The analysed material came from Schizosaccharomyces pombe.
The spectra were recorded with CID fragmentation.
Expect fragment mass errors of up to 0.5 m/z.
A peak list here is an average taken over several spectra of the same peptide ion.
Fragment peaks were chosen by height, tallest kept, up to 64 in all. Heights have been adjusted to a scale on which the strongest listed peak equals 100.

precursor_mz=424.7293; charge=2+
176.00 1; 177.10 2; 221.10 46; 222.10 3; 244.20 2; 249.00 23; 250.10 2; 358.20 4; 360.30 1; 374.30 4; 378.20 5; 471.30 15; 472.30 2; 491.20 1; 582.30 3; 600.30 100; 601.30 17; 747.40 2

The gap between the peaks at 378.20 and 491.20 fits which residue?
Gap: 113.00 | Match: leucine or isoleucine (L/I) | Residue mass: 113.08

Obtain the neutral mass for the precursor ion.
The neutral mass is 847.444 Da, from (m/z − 1.00728) × 2.

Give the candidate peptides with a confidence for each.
{"TFEINPK": "confident, 99%"}

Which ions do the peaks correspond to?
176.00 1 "unknown"; 177.10 2 "unknown"; 221.10 46 "a2+"; 222.10 3 "unknown"; 244.20 2 "y2+"; 249.00 23 "b2+"; 250.10 2 "unknown"; 358.20 4 "y3+"; 360.30 1 "unknown"; 374.30 4 "y6++"; 378.20 5 "b3+"; 471.30 15 "y4+"; 472.30 2 "y4+ isotope"; 491.20 1 "b4+"; 582.30 3 "y5-H2O+"; 600.30 100 "y5+"; 601.30 17 "y5+ isotope"; 747.40 2 "y6+"

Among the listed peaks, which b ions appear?
b2, b3 and b4.

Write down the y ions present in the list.
y2, y3, y4, y5 and y6.

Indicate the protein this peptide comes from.
Heat shock protein 90 homolog (swo1, P41887), residues 608 to 614.

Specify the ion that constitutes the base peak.
m/z 600.30: y5+, the last 5 residues (EINPK), charge 1+.